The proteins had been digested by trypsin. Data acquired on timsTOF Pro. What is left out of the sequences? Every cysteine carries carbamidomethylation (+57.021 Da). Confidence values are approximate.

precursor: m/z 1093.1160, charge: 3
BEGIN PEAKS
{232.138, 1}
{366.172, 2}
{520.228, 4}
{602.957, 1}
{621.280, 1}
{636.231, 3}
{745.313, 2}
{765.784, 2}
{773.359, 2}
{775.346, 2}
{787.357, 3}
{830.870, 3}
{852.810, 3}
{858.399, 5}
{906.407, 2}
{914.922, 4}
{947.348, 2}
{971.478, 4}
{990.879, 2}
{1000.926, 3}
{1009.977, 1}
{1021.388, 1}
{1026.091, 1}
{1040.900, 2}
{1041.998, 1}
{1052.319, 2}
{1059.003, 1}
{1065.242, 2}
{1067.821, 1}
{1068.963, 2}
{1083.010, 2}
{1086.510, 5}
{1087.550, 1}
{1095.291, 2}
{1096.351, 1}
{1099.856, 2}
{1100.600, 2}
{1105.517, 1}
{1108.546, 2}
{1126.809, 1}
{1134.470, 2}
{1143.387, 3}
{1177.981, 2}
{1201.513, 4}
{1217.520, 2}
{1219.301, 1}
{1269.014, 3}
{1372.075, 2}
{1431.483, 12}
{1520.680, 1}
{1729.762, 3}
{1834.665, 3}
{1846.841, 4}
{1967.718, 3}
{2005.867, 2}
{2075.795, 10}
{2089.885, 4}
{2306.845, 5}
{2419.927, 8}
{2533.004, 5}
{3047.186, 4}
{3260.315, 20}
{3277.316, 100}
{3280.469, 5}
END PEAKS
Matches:
* DKGEWELLDDPFQSSVCQCCDSTCQGR - 99%
Precursor mass error: +1.4 ppm
Backbone bonds with an ion: 13 of 26
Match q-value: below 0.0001
Protein: Zona pellucida sperm-binding protein 3-like (LOC109112529, A0A8C1C6L2)
Residues: 275-301
Labelled peaks:
232.138,y2+
520.228,y4+
621.280,y5+
636.231,y10++
745.313,b6+
765.784,y12++
787.357,b13++
830.870,b14++
852.810,y14++
858.399,b7+
914.922,b16-H2O++
971.478,b8+
1086.510,b9+
1143.387,y9+
1431.483,y11+
1729.762,b15-H2O+
1846.841,b16+
2306.845,y19+
2419.927,y20+
2533.004,y21+
3277.316,precursor+